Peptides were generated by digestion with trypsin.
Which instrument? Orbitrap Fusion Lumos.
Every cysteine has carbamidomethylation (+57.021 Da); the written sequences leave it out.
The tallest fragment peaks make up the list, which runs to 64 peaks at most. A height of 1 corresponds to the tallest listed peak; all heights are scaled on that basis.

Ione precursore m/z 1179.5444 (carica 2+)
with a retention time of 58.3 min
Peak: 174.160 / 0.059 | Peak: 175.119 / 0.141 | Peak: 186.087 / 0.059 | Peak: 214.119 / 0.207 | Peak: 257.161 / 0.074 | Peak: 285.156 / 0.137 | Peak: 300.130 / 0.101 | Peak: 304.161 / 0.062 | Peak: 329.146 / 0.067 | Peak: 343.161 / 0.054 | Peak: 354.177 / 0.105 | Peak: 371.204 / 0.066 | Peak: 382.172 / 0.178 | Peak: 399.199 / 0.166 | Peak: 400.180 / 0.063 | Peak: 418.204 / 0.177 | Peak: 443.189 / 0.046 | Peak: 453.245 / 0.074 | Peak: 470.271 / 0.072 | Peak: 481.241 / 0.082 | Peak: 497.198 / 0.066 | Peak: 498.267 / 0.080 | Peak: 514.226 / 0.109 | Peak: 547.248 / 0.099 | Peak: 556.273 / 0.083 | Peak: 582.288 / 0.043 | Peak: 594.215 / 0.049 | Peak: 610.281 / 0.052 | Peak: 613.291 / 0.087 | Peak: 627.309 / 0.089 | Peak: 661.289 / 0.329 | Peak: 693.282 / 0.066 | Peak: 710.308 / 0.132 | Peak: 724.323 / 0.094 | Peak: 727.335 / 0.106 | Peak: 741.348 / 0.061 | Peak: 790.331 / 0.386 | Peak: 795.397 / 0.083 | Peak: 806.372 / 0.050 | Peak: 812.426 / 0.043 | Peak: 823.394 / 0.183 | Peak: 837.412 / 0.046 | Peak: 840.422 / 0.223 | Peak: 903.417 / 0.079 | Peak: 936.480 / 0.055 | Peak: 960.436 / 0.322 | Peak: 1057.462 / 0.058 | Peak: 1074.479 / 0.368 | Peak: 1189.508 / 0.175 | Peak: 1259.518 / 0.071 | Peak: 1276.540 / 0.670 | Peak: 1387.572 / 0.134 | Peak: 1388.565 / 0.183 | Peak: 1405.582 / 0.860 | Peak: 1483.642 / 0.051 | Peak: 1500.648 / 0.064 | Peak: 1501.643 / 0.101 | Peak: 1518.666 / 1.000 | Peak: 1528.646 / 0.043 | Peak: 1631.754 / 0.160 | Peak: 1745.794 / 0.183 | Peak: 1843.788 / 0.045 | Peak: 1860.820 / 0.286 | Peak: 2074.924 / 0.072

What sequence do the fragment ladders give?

The precursor ion (m/z 1179.5444, charge 2+) has a neutral mass of 2357.074 Da.

y series from the C-terminal end, starting value H2O + H+ (19.018):
y1 175.119: +156.101 = R
y2 304.161: +129.042 = E
y3 418.204: +114.043 = N
y4 547.248: +129.044 = E
y5 661.289: +114.041 = N
y6 790.331: +129.042 = E
y7 903.417: +113.086 = L/I
y8 960.436: +57.019 = G
y9 1074.479: +114.043 = N
y10 1189.508: +115.029 = D
y11 1276.540: +87.032 = S
y12 1405.582: +129.042 = E
y13 1518.666: +113.084 = L/I
y14 1631.754: +113.088 = L/I
y15 1745.794: +114.040 = N
y16 1860.820: +115.026 = D
Remainder from the last y ion to MH+: 497.26 = an unassigned stretch

In the b series, reading runs from the N-terminus and begins at a proton (1.007):
b2 214.119: +213.112 = tentatively G + R, or N + V, order unknown
b3 285.156: +71.037 = A
b? 399.199: +114.043 = possibly N, or G + G
b? 498.267: +99.068 = V
b? 613.291: +115.024 = D
b? 727.335: +114.044 = N
b? 840.422: +113.087 = L/I

Result: [213.112]A[114.043]VDNLLESDNGLENENER, incomplete where a mass is shown. Mass does not tell L from I, so L stands for either.

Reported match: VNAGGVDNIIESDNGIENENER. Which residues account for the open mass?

VN accounts for the 213.112 gap (calc. 213.111).
GG accounts for the 114.043 gap (calc. 114.043).
Total: 2357.073 Da calculated, 2357.074 Da from the precursor.

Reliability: 99%
Peaks accounted for: y1 at 175.12; internal NA at 186.09; b2 at 214.12; a3 at 257.16; b3 at 285.16; internal NAGG at 300.13; y2 at 304.16; internal VDN at 329.15; internal DNI at 343.16; a5 at 371.20; b5-NH3 at 382.17; b5 at 399.20; internal DNGI at 400.18; y3 at 418.20; a6 at 470.27; b6-NH3 at 481.24; b6 at 498.27; y4 at 547.25; b7 at 613.29; y5 at 661.29; b8-NH3 at 710.31; b8 at 727.34; y6 at 790.33; a9 at 812.43; b9-NH3 at 823.39; b9 at 840.42; y7 at 903.42; b10-NH3 at 936.48; y8 at 960.44; y9-NH3 at 1057.46; y9 at 1074.48; y10 at 1189.51; y11-NH3 at 1259.52; y11 at 1276.54; y12-H2O at 1387.57; y12-NH3 at 1388.57; y12 at 1405.58; y13-H2O at 1500.65; y13-NH3 at 1501.64; y13 at 1518.67; y14 at 1631.75; y15 at 1745.79; y16-NH3 at 1843.79; y16 at 1860.82